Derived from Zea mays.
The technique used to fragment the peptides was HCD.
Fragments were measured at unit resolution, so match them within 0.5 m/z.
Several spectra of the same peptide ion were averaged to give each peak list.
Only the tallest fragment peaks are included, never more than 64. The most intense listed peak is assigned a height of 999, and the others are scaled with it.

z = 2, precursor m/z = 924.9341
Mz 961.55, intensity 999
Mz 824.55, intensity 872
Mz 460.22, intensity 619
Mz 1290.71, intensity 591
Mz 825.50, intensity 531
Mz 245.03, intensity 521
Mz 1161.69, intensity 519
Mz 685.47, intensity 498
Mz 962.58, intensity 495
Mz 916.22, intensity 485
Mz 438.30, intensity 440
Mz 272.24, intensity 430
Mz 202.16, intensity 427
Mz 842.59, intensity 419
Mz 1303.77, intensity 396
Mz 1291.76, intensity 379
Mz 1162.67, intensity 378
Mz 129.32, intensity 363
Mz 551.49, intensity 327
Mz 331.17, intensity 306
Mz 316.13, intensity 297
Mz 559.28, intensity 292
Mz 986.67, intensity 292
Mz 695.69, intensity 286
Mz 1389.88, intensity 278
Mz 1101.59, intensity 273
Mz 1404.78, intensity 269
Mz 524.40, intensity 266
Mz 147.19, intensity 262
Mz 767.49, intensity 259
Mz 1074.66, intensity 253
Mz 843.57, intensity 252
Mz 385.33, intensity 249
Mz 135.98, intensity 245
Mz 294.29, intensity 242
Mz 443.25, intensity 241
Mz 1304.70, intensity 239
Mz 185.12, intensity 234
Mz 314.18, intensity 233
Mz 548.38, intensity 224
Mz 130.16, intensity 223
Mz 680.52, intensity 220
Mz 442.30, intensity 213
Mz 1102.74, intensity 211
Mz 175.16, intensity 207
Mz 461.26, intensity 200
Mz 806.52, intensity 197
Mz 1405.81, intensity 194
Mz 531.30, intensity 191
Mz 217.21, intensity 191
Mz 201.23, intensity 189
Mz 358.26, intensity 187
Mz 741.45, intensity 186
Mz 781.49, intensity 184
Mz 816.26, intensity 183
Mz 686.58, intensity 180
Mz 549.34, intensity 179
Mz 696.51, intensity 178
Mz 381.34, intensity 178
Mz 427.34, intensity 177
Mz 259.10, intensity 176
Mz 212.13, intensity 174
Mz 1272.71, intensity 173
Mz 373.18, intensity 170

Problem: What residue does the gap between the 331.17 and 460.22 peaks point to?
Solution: They sit 129.05 apart, and that matches glutamate (E) (residue mass 129.04).

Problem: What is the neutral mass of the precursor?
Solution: The m/z less the proton mass (1.00728), all multiplied by 2, is 1847.854 Da.

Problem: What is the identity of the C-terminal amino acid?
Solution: Lysine, i.e. K.

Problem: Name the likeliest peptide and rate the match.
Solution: SNEEVESIHGSEIGSFK (firm)

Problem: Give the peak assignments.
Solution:
- 147.19: y1
- 185.12: b2-NH3
- 202.16: b2
- 294.29: y2
- 314.18: b3-NH3
- 331.17: b3
- 381.34: y3
- 438.30: y4
- 442.30: b4-H2O
- 443.25: b4-NH3
- 460.22: b4
- 461.26: b4 iso1
- 531.30: a5
- 551.49: y5
- 559.28: b5
- 680.52: y6
- 695.69: y13 2+
- 767.49: y7
- 806.52: y8-H2O
- 824.55: y8
- 825.50: y8 iso1
- 916.22: precursor-H2O 2+
- 961.55: y9
- 962.58: y9 iso1
- 1074.66: y10
- 1161.69: y11
- 1162.67: y11 iso1
- 1272.71: y12-H2O
- 1290.71: y12
- 1291.76: y12 iso1
- 1389.88: y13